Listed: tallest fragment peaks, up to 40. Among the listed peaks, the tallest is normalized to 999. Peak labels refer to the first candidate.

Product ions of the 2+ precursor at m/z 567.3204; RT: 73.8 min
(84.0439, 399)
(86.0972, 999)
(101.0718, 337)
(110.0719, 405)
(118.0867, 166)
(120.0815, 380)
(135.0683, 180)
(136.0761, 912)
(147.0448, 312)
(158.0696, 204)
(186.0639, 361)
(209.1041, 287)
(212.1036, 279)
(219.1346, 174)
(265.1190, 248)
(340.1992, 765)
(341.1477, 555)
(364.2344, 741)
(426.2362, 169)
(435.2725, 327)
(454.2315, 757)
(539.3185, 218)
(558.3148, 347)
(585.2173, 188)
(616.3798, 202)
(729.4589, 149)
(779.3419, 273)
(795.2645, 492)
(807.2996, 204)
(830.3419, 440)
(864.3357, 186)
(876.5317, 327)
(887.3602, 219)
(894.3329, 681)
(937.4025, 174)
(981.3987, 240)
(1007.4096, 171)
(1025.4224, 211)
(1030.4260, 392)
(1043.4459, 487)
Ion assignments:
118.0867  y(1)+ +V
616.3798  y(5)+
729.4589  y(6)+ +L
876.5317  y(7)+ +F
101.0718  a(1)+
558.3148  precursor-H2O++
84.0439  E-H2O immonium
86.0972  L/I immonium
120.0815  F immonium
Proposed peptide: QEFLTRLQV (prob. 0.98)
Modified residues: none
Elemental formula: C51H84N14O15
Calculated monoisotopic mass: 1132.6241 Da
Precursor error: +1.9 ppm
Matched intensity: 23%
Bond coverage: 4 of 8
Protein match: Dual E2 ubiquitin-conjugating enzyme/E3 ubiquitin-protein ligase BIRC6 (BIRC6, Q9NR09)
Species: Homo sapiens
Stretches of unproven order: Q1-E2, T5-Q8

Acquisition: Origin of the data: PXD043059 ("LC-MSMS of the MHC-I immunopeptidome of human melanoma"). Origin (species): Homo sapiens. Sample details: extract: MHC class I immunoprecipitated peptides. The samples were not digested with a protease. The instrument used was orbitrap.